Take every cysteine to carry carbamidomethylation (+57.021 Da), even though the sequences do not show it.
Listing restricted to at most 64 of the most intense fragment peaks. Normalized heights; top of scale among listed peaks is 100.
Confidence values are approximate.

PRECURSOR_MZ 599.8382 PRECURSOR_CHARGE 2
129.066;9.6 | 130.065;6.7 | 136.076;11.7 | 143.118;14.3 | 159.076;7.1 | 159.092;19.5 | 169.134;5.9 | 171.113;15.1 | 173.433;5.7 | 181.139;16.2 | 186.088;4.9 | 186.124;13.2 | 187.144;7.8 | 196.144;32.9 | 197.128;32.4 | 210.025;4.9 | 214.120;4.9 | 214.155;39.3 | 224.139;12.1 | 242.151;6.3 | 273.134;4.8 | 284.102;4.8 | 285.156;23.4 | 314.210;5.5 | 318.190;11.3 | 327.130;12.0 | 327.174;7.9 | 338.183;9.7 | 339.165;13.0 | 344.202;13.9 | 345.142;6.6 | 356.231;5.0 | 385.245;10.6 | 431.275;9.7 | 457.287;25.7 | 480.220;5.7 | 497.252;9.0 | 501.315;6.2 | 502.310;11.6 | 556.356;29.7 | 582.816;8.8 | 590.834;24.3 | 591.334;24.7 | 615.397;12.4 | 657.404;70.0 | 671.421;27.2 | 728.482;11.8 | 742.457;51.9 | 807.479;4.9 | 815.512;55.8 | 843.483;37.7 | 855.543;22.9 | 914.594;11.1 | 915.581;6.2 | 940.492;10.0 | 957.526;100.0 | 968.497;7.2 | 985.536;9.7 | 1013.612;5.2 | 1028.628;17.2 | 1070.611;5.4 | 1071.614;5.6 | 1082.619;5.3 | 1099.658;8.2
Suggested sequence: QINWTVLYR(+6) (confidence 99%)
Modifications: a heavy SILAC label on R9
Elemental formula: C50[13C]6H85N15O14
Error: +1.4 ppm
Share of listed intensity explained: 47%
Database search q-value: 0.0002
Protein match: Large ribosomal subunit protein eL24 (RPL24, P83731)
Peaks accounted for: 136.076 is imm(Y), 159.092 is imm(W), 181.139 is y1, 214.155 is a2, 224.139 is b2-H2O, 242.151 is b2, 314.210 is TVL internal, 327.174 is y2-NH3, 338.183 is b3-H2O, 339.165 is b3-NH3, 344.202 is y2, 457.287 is y3, 556.356 is y4, 590.834 is p-H2O++, 591.334 is p-H2O++ M+1, 657.404 is y5, 843.483 is y6, 940.492 is y7-NH3, 957.526 is y7, 1070.611 is y8, 1071.614 is y8 M+1

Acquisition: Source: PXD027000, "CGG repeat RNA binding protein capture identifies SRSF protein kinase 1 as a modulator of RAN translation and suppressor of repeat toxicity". Species of origin: Homo sapiens. Recorded for this sample: strain: HEK293T; material: cells; extract: FLAG pull-down of PP7-tagged RNA. Digestion: trypsin. Setup: Orbitrap Fusion, HCD.